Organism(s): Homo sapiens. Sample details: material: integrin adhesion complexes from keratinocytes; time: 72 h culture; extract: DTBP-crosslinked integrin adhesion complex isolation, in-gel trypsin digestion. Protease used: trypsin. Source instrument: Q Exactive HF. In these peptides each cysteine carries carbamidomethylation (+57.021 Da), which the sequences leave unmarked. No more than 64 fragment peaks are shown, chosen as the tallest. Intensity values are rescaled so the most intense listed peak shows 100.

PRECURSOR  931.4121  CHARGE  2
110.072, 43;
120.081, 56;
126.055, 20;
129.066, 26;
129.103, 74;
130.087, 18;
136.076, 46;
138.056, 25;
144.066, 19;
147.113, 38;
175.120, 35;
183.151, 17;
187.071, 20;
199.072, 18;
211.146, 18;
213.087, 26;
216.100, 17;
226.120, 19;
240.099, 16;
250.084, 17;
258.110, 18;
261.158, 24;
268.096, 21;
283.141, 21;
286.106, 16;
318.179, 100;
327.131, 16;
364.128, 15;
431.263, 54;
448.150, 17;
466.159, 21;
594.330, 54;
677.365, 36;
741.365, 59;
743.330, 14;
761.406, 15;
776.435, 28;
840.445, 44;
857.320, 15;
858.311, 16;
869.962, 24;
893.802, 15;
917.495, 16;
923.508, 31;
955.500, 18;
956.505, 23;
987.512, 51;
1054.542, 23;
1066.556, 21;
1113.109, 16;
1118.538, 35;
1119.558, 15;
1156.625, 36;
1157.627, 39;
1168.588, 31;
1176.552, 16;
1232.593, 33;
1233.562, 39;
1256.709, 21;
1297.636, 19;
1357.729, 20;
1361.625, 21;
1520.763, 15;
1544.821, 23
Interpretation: (+42.01)-ENGGTENMFVM(+15.99)YLGNK
How sure: medium
Measured neutral mass: 1860.810 Da
Fragment ions:
110.072, 43 <none>;
120.081, 56 <F immonium>;
126.055, 20 <none>;
129.066, 26 <none>;
129.103, 74 <y1-H2O>;
130.087, 18 <y1-NH3>;
136.076, 46 <Y immonium>;
138.056, 25 <none>;
144.066, 19 <a1>;
147.113, 38 <y1>;
175.120, 35 <none>;
183.151, 17 <none>;
187.071, 20 <none>;
199.072, 18 <none>;
211.146, 18 <none>;
213.087, 26 <none>;
216.100, 17 <GGT internal>;
226.120, 19 <none>;
240.099, 16 <none>;
250.084, 17 <none>;
258.110, 18 <a2>;
261.158, 24 <y2>;
268.096, 21 <b2-H2O>;
283.141, 21 <none>;
286.106, 16 <b2>;
318.179, 100 <y3>;
327.131, 16 <none>;
364.128, 15 <none>;
431.263, 54 <y4>;
448.150, 17 <none>;
466.159, 21 <none>;
594.330, 54 <y5>;
677.365, 36 <y6-CH4SO>;
741.365, 59 <y6>;
743.330, 14 <none>;
761.406, 15 <none>;
776.435, 28 <y7-CH4SO>;
840.445, 44 <y7>;
857.320, 15 <b8-H2O>;
858.311, 16 <b8-NH3>;
869.962, 24 <none>;
893.802, 15 <none>;
917.495, 16 <none>;
923.508, 31 <y8-CH4SO>;
955.500, 18 <none>;
956.505, 23 <none>;
987.512, 51 <y8>;
1054.542, 23 <y9-CH4SO>;
1066.556, 21 <none>;
1113.109, 16 <none>;
1118.538, 35 <y9>;
1119.558, 15 <none>;
1156.625, 36 <none>;
1157.627, 39 <none>;
1168.588, 31 <y10-CH4SO>;
1176.552, 16 <none>;
1232.593, 33 <y10>;
1233.562, 39 <none>;
1256.709, 21 <none>;
1297.636, 19 <y11-CH4SO>;
1357.729, 20 <none>;
1361.625, 21 <y11>;
1520.763, 15 <none>;
1544.821, 23 <none>